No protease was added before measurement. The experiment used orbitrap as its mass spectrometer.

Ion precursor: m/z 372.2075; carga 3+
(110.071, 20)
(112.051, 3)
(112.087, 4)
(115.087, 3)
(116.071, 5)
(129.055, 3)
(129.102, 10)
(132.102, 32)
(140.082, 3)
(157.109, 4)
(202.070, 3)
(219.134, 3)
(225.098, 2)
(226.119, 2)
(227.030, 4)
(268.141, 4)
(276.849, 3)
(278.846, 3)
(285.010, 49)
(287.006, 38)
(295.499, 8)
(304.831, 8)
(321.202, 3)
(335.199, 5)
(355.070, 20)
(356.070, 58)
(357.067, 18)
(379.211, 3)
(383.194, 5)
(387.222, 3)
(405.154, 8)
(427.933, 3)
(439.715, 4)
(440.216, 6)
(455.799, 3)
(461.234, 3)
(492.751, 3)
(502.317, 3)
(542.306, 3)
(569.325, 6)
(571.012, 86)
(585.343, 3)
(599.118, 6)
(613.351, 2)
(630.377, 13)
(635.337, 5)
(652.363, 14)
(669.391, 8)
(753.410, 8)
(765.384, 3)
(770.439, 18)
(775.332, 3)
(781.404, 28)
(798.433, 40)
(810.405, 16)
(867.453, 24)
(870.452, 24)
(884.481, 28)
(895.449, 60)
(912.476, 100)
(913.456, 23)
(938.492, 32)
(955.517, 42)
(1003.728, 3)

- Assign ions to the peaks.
  * 912.476 = b7
* 895.449 = b7-NH3
* 798.433 = b6
* 132.102 = y1
* 781.404 = b6-NH3
* 884.481 = a7
* 770.439 = a6
* 652.363 = b5-NH3
* 669.391 = b5
* 335.199 = b5++
* 157.109 = b2++
* 112.087 = Imm-R-NH3
* 268.141 = y7+++

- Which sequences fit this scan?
  RRRAEENAL (99%)